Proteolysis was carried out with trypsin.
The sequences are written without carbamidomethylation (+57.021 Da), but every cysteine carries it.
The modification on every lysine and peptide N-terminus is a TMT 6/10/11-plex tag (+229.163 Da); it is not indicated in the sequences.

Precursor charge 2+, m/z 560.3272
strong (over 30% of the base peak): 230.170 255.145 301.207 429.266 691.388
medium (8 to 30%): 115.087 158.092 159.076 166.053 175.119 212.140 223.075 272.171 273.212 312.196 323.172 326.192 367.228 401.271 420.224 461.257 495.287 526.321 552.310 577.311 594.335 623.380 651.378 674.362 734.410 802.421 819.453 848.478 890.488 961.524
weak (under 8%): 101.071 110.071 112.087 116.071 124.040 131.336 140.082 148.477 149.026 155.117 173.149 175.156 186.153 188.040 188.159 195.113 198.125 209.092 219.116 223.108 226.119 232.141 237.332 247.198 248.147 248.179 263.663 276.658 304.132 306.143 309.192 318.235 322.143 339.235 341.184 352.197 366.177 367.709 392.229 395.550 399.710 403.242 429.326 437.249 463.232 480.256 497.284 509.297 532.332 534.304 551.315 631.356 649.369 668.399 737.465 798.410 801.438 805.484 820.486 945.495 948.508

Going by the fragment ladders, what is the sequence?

At charge 2+, a precursor m/z of 560.3272 gives a neutral mass of 1118.640 Da.

y series, read from the C-terminus, starting from water plus a proton (19.018):
y1 175.119: +156.101 = R
y2 272.171: +97.052 = P
y4 497.284: +225.113 = a gap (could be P + Q, in either order)
y5 594.335: +97.051 = P
y6 691.388: +97.053 = P
y7 819.453: +128.065 = Q
From: last y ion; to: whole peptide (MH+); difference: 300.19 = A with the terminal +229.16

b ions read from the N-terminal end; the starting point is a proton (1.007):
b1 301.207: +300.200 = A with the terminal +229.16
b2 429.266: +128.059 = Q
b3 526.321: +97.055 = P
b4 623.380: +97.059 = P
b6 848.478: +225.098 = a gap (could be P + Q, in either order)
Going from the last b ion to the whole peptide (MH+ minus water): 253.16 = a gap (could be P + R, in either order)

These steps get as far as AQPP[gap 225.098]PR, leaving the gaps open.

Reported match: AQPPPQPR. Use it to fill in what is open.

- PQ: calculated 225.111, observed 225.098
Peptide mass: 1118.640 Da (calculated).

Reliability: 99%
Fragment matches: 175.119 = y1 +R | 272.171 = y2 +P | 497.284 = y4 +PQ | 594.335 = y5 +P | 691.388 = y6 +P | 819.453 = y7 +Q | 301.207 = b1 +A | 429.266 = b2 +Q | 526.321 = b3 +P | 623.380 = b4 +P | 848.478 = b6 +PQ | 158.092 = y1-NH3 | 255.145 = y2-NH3 | 480.256 = y4-NH3 | 577.311 = y5-NH3 | 674.362 = y6-NH3 | 802.421 = y7-NH3 | 509.297 = b3-NH3 | 273.212 = a1 | 401.271 = a2 | 820.486 = a6 | 551.315 = parent-H2O++ | 195.113 = int PP | 198.125 = int QP-CO | 226.119 = int QP | 323.172 = int QPP | 420.224 = int QPPP | 101.071 = Q immonium | 112.087 = R-NH3 immonium | 230.170 = intact tag